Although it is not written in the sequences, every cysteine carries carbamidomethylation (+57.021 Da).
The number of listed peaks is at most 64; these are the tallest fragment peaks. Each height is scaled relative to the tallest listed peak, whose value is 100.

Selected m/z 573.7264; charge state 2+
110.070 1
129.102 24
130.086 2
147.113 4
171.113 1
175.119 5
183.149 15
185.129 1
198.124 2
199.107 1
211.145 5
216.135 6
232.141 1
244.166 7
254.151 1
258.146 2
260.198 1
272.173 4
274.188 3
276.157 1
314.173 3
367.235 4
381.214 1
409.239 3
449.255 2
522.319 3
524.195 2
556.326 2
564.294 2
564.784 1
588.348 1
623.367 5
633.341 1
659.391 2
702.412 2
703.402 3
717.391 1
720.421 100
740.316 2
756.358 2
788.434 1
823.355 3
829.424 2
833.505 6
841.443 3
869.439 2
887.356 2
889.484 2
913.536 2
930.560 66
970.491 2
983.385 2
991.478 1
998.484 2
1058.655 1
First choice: VCM[Oxidation]DEDFSK
Est. probability: 0.90
Elemental formula: C46H71N11O19S2
Theoretical neutral mass: 1145.4369 Da
Matched intensity: 14%
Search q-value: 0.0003
Measured neutral mass: 1145.438 Da
Residues whose order the peaks leave open: D4-D6, F7-S8
Fragment matches:
mz,ion
129.10,y1-H2O
130.09,y1-NH3
147.11,y1
216.14,y2-H2O
381.21,y3
524.20,y8²⁺
740.32,y6
823.36,y7-CH4SO
887.36,y7
983.39,y8-CH4SO
Likely interfering peptide: SKPIPTLHPR, charge 2, m/z 573.34; its peaks: y1 175.12, y2 272.17, y4 522.32, y5 623.37, y6 720.42, y7 833.51, y8 930.56, y9 1058.66

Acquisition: Recorded for this sample: organism: Cuerna striata; material: spermatostyles (pooled from several males); extract: SDS-PAGE gel slice, in-gel tryptic digest; fraction: gel slice 2. The sample was digested using trypsin. The mass spectrometer used for acquisition was Orbitrap Fusion Lumos.